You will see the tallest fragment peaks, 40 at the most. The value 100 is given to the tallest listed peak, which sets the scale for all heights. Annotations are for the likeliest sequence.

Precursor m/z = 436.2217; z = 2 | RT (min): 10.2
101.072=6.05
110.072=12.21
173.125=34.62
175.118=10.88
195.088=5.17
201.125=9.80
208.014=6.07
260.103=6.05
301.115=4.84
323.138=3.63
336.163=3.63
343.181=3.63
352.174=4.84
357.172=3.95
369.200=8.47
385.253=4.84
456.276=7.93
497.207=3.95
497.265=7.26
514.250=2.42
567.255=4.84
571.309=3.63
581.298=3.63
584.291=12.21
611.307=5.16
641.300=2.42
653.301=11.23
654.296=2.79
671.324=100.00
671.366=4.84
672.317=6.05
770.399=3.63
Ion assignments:
175.118  y1
369.200  y3
497.265  y4
584.291  y5
671.324  y6
336.163  y6(2+)
770.399  y7
201.125  b2
352.174  y3-NH3
567.255  y5-NH3
653.301  y6-H2O
654.296  y6-NH3
357.172  b4-H2O
173.125  a2
195.088  internal-GH
101.072  imm(Q)
110.072  imm(H)
672.317  y6+i
Ranked matches:
1. TVSSQGHR, probability 0.99
Modifications: none
Chemical formula: C34H58N14O13
Error: -2.2 ppm
Bonds covered: 6 of 7
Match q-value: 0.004
Neutral mass: 870.429 Da
Specificity: one end was not made by the enzyme
Stretches of unproven order: G6-H7

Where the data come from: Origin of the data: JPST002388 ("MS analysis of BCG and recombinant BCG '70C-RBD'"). Conditions of this sample: organism: Mycobacterium bovis BCG; medium: Sauton medium; extract: SDS-PAGE gel band, in-gel trypsin digest. The enzyme used for digestion was trypsin. Spectra from TripleTOF 5600.